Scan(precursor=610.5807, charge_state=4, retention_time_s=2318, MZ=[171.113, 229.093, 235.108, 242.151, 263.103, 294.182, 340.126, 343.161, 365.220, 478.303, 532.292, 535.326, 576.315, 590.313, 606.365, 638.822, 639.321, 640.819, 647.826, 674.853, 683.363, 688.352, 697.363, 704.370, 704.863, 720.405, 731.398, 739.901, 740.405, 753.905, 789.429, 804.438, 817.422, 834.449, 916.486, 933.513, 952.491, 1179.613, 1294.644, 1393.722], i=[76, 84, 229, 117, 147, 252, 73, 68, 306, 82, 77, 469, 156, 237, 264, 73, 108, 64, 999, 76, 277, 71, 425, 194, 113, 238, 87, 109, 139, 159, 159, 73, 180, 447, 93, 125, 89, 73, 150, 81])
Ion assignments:
mz,ion
294.182,y2+
365.220,y3+
478.303,y4+
535.326,y5+
606.365,y6+
720.405,y7+
834.449,y8+
933.513,y9+
263.103,b2+
532.292,b4+
789.429,b6+
952.491,b7+
1179.613,b10+
590.313,b10++
1294.644,b11+
647.826,b11++
1393.722,b12+
697.363,b12++
753.905,b13++
817.422,y8-NH3+
916.486,y9-NH3+
638.822,b11-H2O++
688.352,b12-H2O++
235.108,a2+
171.113,internal GL
229.093,internal NN
242.151,internal AGI
343.161,internal GGLD
639.321,b11-H2O++ iso1
Best candidate: DFLRKEYGGLDVLVNNAGIAFK
Confidence in the match: almost certain
Mods: none
Error: -0.9 ppm
Matched intensity: 81%
From protein: Carbonyl reductase [NADPH] 1 (CBR1, P16152)
Position in protein: 75-96
Species: Homo sapiens
Measured neutral mass: 2438.294 Da
Residues whose order the peaks leave open: D1-F2, L3-R4, K5-E6, G8-L10, F21-K22

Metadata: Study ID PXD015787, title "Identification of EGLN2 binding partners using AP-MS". The sample was taken from Homo sapiens. Experimental condition: material: cell lysate GST pull-down; extract: GST affinity purification, tryptic peptides. Proteins were subjected to digestion with trypsin. The measurements used Q Exactive as the mass spectrometer and HCD for fragmentation.